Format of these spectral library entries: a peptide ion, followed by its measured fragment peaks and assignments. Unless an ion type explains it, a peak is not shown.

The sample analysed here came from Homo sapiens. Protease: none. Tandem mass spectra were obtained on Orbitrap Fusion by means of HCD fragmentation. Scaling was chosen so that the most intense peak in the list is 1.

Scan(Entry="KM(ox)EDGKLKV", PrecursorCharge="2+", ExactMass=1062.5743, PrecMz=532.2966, mz=[84.081,212.141,229.155,246.183,468.249,473.755,500.300,520.212,523.293,523.787,544.386,641.328,705.329,754.413,788.456,800.401,818.413,935.493], intensity=[1.000,0.063,0.055,0.118,0.066,0.125,0.397,0.055,0.134,0.141,0.069,0.068,0.069,0.127,0.110,0.078,0.111,0.140], label=["imm K-NH3","b2-CH4SO","y2-NH3","y2","y8++","b8++","precursor-CH4SO++","b4","precursor-H2O++","precursor-NH3++","y5","b6-CH4SO","b6","b7-CH4SO","y7","b7-H2O","b7","y8"])
Estimated confidence: 0.99

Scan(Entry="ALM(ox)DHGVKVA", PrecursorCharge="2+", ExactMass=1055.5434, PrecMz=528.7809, mz=[84.081,86.097,110.072,157.135,185.130,189.125,195.090,228.173,253.095,263.072,294.160,310.118,317.221,383.195,384.265,409.187,422.256,434.726,436.723,447.197,457.155,473.313,475.255,484.261,493.266,496.785,519.780,520.279,556.262,577.279,584.257,610.375,641.279,676.348,712.354,725.403,740.348,804.445,808.441,868.444,872.441], intensity=[0.478,0.686,0.272,1.000,0.371,0.441,0.132,0.076,0.120,0.113,0.117,0.199,0.172,0.107,0.106,0.104,0.091,0.222,0.165,0.074,0.130,0.082,0.148,0.870,0.169,0.429,0.123,0.126,0.074,0.269,0.126,0.240,0.224,0.203,0.186,0.146,0.818,0.171,0.135,0.498,0.247], label=["imm K-NH3","imm L/I","imm H","a2","b2","y2","internal-HG","internal-VK","internal-DH","internal-M(ox)D","internal-HGV","internal-DHG","y3","b4-CH4SO","internal-GVKV","internal-DHGV","internal-HGVK","b8++","y8++","b4","internal-M(ox)DHG","y5","b9-H2O++","b9++","y9++","precursor-CH4SO++","precursor-H2O++","precursor-H2O++ 13C","a5","b6-CH4SO","b5","y6","b6","b7-CH4SO","a7","y7","b7","b8-CH4SO","y8-CH4SO","b8","y8"])
Estimated confidence: 0.99

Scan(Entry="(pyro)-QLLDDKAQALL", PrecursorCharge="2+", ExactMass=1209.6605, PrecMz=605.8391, mz=[86.096,132.101,157.134,185.128,197.128,200.103,200.139,201.122,229.119,245.186,271.140,316.223,338.207,344.144,399.235,430.193,453.234,483.748,493.782,540.291,568.260,596.837,643.413,678.343,696.352,749.382,758.440,767.394,873.467,895.451,948.482,949.468,966.489,1079.571], intensity=[0.810,0.232,0.043,0.057,0.060,0.038,0.035,0.030,0.047,0.239,0.058,0.058,0.072,0.049,0.036,0.036,0.064,0.308,0.043,0.526,0.044,0.060,0.039,0.035,0.051,0.133,0.055,0.155,0.077,0.350,0.059,0.053,1.000,0.231], label=["imm L/I","y1","internal-AL-CO","internal-AL","a2","internal-AQ","internal-KA","internal-LD-CO","internal-LD","y2","internal-AQA","y3","b3","internal-LDD","internal-KAQA","internal-DDKA","b4","b9++","y9++","b10++","b5","precursor-H2O++","y6","b6-H2O","b6","b7-H2O","y7","b7","y8","b8","b9-H2O","b9-NH3","b9","b10"])
Estimated confidence: 0.99

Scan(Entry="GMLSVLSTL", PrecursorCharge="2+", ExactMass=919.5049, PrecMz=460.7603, mz=[86.096,104.053,132.102,159.113,161.074,161.092,171.077,173.128,183.113,187.108,189.070,189.087,201.124,215.140,233.150,282.182,300.193,302.154,302.172,320.183,371.176,389.187,413.278,415.257,433.267,452.255,470.245,488.257,532.337,573.346,601.344,619.370,670.365,688.371,732.455,771.412,789.420], intensity=[1.000,0.103,0.454,0.080,0.357,0.075,0.030,0.037,0.038,0.108,0.312,0.199,0.110,0.122,0.292,0.139,0.109,0.120,0.079,0.182,0.087,0.075,0.034,0.030,0.162,0.029,0.180,0.096,0.076,0.029,0.114,0.057,0.049,0.021,0.078,0.083,0.027], label=["imm L/I","imm M","y1","internal-SV-CO","a2","internal-ST-CO","internal-ST-H2O","internal-LS-CO","internal-LS-H2O","internal-SV","b2","internal-ST","internal-LS","y2-H2O","y2","internal-LSV-H2O","internal-LSV","b3","y3-H2O","y3","b4-H2O","b4","internal-LSVL","y4-H2O","y4","precursor-NH3++","b5-H2O","b5","y5","a6","b6","y6","b7-H2O","b7","y7","b8-H2O","b8"])
Estimated confidence: 0.99

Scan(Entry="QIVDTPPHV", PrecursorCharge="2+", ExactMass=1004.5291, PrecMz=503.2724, mz=[84.044,86.096,101.071,110.071,118.086,187.108,214.155,215.103,224.139,235.119,242.150,255.145,316.151,324.192,352.198,438.234,449.251,494.267,539.284,540.268,550.299,647.315,665.326,764.394], intensity=[0.156,0.439,0.083,0.249,0.145,0.068,0.331,0.124,0.140,0.142,0.131,0.209,0.048,0.062,0.198,0.070,0.723,1.000,0.100,0.148,0.225,0.106,0.247,0.352], label=["imm Q-NH3","imm L/I","a1","imm H","y1","internal-VD-CO","a2","internal-VD","b2-H2O","internal-PH","b2","y2","internal-VDT","b3-NH3","y3","b4-H2O","y4","precursor-H2O++","b5-H2O","b5-NH3","y5","y6-H2O","y6","y7"])
Estimated confidence: 0.99

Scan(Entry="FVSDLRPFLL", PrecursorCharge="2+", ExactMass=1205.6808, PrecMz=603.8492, mz=[86.096,120.081,132.102,203.067,217.134,219.149,233.165,245.129,245.187,247.144,261.160,270.193,334.177,358.212,449.204,472.252,489.308,538.301,594.843,645.408,718.388,758.492,873.517,934.513,960.551,962.510,1047.594,1059.620,1075.592], intensity=[0.095,0.658,0.042,0.013,0.055,0.522,0.018,0.079,0.036,0.246,0.015,0.042,0.020,0.026,0.021,0.035,0.081,0.131,0.075,0.093,0.117,0.393,0.068,0.035,1.000,0.059,0.024,0.044,0.050], label=["imm L/I","imm F","y1","internal-SD","internal-PF-CO","a2","internal-FL-CO","internal-PF","y2","b2","internal-FL","internal-LR","b3","internal-PFL","b4","internal-SDLR","y4","b9++","precursor-H2O++","y5","b6","y6","y7","a8","y8","b8","a9","y9","b9"])
Estimated confidence: 0.99